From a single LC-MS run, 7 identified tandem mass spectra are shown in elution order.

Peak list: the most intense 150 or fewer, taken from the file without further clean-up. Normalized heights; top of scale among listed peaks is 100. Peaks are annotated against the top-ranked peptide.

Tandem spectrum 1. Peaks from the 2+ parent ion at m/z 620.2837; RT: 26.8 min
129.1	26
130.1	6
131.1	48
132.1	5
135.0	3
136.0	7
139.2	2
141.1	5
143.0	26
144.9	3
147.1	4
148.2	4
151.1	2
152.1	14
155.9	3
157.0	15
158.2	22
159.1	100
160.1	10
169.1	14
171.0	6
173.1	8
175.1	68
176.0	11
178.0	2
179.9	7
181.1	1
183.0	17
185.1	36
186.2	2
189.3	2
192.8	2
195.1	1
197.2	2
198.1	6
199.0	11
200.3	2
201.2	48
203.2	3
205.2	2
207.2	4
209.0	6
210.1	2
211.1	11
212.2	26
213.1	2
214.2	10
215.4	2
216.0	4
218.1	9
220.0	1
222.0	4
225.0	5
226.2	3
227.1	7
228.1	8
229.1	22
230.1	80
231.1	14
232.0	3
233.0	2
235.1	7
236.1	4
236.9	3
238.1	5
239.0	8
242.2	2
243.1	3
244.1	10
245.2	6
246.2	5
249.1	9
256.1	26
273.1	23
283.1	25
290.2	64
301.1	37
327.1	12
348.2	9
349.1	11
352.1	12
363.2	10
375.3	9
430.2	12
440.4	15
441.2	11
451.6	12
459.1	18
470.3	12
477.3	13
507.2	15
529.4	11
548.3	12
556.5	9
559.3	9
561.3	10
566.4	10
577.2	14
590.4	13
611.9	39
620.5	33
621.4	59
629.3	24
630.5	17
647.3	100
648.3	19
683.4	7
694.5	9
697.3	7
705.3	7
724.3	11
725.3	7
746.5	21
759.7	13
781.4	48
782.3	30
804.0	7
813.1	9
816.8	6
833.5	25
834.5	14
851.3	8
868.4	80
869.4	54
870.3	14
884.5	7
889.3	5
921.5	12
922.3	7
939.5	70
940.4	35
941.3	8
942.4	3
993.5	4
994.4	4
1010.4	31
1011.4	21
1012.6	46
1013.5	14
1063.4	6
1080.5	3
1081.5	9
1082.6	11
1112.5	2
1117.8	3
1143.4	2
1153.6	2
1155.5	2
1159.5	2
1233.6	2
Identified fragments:
b2: 159.1
b3: 230.1
y8: 868.4
y9: 939.5
y1: 175.1
y2: 290.2
y8 M+1: 869.4
a2: 131.1
y7: 781.4
b4: 301.1
y9 M+1: 940.4
y10: 1010.4
y7 M+1: 782.3
b3-18: 212.2
b4-18: 283.1
y2-17 or a4: 273.1
y10 M+1: 1011.4
b9-18: 746.5
b6: 459.1
y1-18: 157.0
y5 or y12(2+): 577.2
y9-18: 921.5
y9(2+): 470.3
y6: 724.3
y11: 1081.5
y8-17: 851.3
y6 M+1: 725.3
y11-18: 1063.4
b2-18: 141.1
y10-17: 993.5
Assignment: SAAAASGFTADDR, probability 0.99

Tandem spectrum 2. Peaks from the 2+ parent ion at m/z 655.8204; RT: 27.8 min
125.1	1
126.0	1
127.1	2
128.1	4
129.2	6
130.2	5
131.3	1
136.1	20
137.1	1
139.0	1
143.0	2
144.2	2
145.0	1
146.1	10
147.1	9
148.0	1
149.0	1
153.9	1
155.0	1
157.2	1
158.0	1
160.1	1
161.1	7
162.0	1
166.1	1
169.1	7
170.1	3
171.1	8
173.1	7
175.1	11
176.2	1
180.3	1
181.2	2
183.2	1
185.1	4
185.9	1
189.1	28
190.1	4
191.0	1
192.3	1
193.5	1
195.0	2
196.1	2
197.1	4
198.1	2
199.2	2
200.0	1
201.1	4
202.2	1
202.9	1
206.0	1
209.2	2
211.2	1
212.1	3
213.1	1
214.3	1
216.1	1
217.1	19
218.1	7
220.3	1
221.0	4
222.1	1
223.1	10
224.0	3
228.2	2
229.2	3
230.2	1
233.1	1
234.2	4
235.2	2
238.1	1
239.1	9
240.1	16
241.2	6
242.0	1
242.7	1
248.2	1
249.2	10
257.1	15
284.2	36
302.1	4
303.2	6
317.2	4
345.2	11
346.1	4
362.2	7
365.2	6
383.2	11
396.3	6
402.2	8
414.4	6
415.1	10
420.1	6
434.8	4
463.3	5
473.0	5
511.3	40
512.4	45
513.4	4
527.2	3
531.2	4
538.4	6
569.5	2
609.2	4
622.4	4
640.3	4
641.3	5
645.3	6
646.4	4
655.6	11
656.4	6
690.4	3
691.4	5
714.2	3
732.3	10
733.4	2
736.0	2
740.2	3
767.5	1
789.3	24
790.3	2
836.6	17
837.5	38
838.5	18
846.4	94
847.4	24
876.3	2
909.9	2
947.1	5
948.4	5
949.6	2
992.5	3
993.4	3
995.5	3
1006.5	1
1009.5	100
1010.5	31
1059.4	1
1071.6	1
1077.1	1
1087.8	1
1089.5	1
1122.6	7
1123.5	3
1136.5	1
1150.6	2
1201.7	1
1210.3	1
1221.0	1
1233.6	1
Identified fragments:
y9: 1009.5
y8: 846.4
b3-18: 284.2
y9 M+1: 1010.5
b2: 189.1
y7: 789.3
y8 M+1: 847.4
imm(Y): 136.1
y1: 175.1
y6: 732.3
b2-18: 171.1
y3: 402.2
a2: 161.1
y10: 1122.6
y2: 303.2
y5: 645.3
b3: 302.1
y10 M+1: 1123.5
y9-17: 992.5
y7 M+1: 790.3
y6 M+1: 733.4
Assignment: TSIYGGSNEVQR, probability 0.99

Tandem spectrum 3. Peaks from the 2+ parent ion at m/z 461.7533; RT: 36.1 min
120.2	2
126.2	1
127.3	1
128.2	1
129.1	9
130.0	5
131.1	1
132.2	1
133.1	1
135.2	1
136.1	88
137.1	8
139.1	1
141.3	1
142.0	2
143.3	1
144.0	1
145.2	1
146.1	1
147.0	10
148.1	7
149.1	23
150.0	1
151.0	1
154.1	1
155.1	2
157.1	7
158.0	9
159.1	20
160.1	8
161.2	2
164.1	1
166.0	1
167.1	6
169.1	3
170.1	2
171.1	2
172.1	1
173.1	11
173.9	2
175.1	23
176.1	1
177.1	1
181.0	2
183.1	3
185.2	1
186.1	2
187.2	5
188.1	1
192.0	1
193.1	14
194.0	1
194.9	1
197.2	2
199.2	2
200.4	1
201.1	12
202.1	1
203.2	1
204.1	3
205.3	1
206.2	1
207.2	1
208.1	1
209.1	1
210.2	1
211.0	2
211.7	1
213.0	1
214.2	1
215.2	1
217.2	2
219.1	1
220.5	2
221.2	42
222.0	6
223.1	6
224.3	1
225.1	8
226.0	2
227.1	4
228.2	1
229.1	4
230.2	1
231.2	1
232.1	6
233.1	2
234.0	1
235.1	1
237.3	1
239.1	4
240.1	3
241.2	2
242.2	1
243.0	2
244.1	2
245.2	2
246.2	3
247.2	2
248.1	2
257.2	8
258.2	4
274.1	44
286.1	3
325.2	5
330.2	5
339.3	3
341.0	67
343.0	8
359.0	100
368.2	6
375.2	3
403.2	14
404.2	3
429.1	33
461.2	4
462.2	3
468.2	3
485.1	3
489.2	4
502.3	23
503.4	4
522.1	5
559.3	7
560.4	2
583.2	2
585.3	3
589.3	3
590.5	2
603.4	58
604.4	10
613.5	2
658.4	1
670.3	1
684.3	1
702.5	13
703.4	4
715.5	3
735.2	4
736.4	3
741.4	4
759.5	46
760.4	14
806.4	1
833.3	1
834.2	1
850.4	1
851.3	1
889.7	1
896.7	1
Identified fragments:
y5: 603.4
y7: 759.5
y2: 274.1
b2: 221.2
y4: 502.3
y1: 175.1
y3: 403.2
a2: 193.1
y7 M+1: 760.4
y6: 702.5
y5 M+1: 604.4
y1-17: 158.0
y2-17: 257.2
y4 M+1: 503.4
y6 M+1: 703.4
y7-18: 741.4
y5-18: 585.3
y3 M+1: 404.2
Assignment: YGVTVEVR, probability 0.99

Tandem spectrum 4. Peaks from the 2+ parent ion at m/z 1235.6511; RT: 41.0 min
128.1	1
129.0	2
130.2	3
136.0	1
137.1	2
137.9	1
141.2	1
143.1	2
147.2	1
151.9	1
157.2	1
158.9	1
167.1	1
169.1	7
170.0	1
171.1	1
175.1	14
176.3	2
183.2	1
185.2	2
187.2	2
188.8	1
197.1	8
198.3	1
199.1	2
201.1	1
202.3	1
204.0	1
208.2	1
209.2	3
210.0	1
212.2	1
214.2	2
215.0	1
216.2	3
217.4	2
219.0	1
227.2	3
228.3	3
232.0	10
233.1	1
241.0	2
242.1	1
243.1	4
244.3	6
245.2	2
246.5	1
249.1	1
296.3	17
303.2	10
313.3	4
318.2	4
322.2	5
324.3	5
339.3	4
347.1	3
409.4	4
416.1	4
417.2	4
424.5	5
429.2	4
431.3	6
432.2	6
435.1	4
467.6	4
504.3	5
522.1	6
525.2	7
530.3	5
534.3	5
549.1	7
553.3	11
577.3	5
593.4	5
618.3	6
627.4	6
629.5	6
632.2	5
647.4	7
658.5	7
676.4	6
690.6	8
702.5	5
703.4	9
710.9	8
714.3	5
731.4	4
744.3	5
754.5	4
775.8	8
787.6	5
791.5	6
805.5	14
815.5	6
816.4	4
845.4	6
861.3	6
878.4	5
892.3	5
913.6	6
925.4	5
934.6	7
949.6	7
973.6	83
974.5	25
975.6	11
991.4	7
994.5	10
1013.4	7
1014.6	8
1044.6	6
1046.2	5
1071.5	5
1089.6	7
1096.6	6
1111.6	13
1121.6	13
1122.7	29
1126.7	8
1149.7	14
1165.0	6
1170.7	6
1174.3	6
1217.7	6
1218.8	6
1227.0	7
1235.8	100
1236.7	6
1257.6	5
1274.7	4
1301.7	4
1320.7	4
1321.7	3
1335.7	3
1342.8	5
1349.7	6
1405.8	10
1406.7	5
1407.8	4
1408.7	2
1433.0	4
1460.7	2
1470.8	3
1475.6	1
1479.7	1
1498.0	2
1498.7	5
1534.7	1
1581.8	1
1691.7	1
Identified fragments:
y22(2+): 1122.7
a3: 296.3
y1: 175.1
y5: 553.3
y3: 303.2
y2: 232.0
y6: 690.6
y9: 949.6
y7: 791.5
y13: 1342.8
y18(2+): 925.4
a6: 593.4
b3: 324.3
y8: 878.4
b2: 227.2
y15: 1470.8
b2-18: 209.2
a2: 199.1
Assignment: ILPVVVESYGAHANAASTHHIAGR, probability 0.99

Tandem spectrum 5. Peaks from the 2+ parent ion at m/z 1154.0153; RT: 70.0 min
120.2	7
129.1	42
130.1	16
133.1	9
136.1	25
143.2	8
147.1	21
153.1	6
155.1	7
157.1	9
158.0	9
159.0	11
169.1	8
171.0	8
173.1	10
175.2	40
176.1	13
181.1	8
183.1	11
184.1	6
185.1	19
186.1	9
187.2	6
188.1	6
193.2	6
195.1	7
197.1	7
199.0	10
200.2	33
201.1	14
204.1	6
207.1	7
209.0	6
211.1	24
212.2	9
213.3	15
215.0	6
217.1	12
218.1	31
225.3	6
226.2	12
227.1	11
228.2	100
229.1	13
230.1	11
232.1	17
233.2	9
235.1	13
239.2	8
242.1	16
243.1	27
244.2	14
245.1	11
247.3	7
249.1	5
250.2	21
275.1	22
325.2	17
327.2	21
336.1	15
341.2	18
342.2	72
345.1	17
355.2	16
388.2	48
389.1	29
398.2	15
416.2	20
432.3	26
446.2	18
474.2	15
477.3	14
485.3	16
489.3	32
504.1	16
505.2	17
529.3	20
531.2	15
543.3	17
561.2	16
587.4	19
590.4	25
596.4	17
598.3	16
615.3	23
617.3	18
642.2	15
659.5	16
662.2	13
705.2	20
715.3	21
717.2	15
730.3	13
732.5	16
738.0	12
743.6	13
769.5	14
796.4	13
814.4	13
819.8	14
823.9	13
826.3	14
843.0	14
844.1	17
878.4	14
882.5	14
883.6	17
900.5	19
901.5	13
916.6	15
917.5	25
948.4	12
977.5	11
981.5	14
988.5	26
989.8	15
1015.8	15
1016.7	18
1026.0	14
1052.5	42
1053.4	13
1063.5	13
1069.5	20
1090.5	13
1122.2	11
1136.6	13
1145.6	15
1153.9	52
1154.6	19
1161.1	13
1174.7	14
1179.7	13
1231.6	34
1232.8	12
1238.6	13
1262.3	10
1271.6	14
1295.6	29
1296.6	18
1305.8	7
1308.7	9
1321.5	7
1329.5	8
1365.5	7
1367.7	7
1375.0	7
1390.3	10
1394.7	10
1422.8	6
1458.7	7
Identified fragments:
b2: 228.2
b3: 342.2
y4: 388.2
y1-18: 129.1
y10: 1052.5
a2: 200.2
y5: 489.3
y2: 218.1
y12: 1295.6
y6: 590.4
imm(Y): 136.1
b2-17: 211.1
y1: 147.1
b10: 1069.5
y7: 705.2
y12 M+1: 1296.6
b4: 505.2
b3-17: 325.2
a4: 477.3
y9: 981.5
y11: 1238.6
y10 M+1: 1053.4
imm(W): 159.0
y13: 1458.7
Assignment: VQNYGDTAYGWAM(ox)EDTTGIAK, probability 0.99

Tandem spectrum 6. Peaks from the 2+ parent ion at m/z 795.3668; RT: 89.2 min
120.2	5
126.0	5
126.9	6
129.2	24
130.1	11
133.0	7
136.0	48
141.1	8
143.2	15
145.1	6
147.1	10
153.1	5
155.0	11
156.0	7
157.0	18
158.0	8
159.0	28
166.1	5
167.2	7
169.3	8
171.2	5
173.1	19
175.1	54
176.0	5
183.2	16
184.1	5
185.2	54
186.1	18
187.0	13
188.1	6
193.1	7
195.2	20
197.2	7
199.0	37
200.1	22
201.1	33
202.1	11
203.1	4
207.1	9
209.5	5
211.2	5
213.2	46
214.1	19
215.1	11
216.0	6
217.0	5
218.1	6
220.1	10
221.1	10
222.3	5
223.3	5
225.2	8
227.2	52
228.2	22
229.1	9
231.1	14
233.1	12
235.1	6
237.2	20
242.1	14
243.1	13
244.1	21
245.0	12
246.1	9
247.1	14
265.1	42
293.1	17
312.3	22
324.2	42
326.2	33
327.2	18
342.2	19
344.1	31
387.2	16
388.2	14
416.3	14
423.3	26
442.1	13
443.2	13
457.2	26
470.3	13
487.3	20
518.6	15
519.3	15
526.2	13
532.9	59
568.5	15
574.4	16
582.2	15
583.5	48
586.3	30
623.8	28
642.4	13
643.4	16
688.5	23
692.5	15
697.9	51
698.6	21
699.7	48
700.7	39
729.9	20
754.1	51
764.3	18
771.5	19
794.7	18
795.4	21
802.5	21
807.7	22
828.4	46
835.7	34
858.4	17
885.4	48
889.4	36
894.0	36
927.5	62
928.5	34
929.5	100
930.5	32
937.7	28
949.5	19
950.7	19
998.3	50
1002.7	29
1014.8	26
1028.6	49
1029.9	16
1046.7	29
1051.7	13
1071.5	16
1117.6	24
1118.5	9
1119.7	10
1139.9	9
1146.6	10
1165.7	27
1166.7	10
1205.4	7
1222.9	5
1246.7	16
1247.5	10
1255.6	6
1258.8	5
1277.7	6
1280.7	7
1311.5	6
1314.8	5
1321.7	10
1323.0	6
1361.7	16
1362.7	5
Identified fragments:
y1: 175.1
y7: 889.4
b3-18: 326.2
a2: 201.1
b3: 344.1
y8: 1002.7
imm(W): 159.0
y10(2+): 623.8
y9: 1117.6
y6: 802.5
y12(2+): 729.9
y3: 387.2
b9-17: 1071.5
y10: 1246.7
y11: 1361.7
y10 M+1: 1247.5
y9 M+1: 1118.5
b2-18: 211.2
y11 M+1: 1362.7
Assignment: MPDEDLSWNDLVR, probability 0.90

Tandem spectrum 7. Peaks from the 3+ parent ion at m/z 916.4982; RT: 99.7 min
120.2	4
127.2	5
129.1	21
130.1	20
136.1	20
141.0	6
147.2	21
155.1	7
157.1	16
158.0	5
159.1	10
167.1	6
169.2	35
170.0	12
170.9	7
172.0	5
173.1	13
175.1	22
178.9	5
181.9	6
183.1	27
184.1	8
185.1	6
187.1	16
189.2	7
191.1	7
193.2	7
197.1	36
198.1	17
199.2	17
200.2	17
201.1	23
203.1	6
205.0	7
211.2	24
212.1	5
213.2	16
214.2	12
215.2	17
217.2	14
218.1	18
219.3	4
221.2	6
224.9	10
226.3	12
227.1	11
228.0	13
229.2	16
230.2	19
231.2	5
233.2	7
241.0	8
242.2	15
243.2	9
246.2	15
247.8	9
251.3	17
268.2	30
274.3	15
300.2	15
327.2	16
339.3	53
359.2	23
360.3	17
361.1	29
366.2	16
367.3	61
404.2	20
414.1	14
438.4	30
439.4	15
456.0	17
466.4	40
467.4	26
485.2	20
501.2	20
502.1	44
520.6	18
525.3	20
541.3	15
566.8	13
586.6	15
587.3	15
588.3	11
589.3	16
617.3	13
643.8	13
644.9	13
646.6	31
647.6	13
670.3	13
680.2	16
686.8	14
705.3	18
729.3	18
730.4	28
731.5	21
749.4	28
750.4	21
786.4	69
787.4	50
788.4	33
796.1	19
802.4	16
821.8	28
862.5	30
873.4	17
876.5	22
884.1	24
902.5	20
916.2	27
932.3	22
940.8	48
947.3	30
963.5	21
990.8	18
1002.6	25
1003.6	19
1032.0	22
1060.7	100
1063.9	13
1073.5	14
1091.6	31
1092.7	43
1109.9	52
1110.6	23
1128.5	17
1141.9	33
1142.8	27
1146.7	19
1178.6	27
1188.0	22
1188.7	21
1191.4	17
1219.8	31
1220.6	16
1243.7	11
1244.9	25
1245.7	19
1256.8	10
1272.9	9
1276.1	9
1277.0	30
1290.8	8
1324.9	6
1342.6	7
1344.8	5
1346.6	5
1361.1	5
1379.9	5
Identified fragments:
b4: 367.3
y17(2+): 940.8
b5: 466.4
b2: 197.1
a2: 169.2
y21(2+): 1141.9
y23(2+): 1219.8
y3: 361.1
y7: 749.4
b24(2+): 1244.9
y9: 963.5
y1: 147.2
y1-18: 129.1
imm(Y): 136.1
y11-17: 1146.7
y22(2+): 1191.4
y2-18: 242.2
y19(2+): 1063.9
y24(2+): 1276.1
y25(2+): 1324.9
imm(F): 120.2
Assignment: VPLGVVGM(ox)VYEGRPNVTVDAFGLTLK, probability 0.99

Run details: Sample from Mycolicibacterium smegmatis. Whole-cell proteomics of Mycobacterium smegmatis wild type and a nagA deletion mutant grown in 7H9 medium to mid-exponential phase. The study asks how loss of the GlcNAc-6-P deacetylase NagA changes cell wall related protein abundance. Cells grown in 7H9 to OD600 0.8, lysed by lysozyme, bead-beating and sonication; proteins run briefly on SDS-PAGE, in-gel trypsin digestion; nanoLC on Orbitrap Fusion, HCD, label-free. Sample details: material: whole cells; medium: Middlebrook 7H9; time: mid-exponential phase (OD600 0.8); genotype: nagA deletion mutant. Protein cleavage by trypsin. The mass spectrometer used for acquisition was Orbitrap Fusion. Fragment tolerance: 0.5 m/z.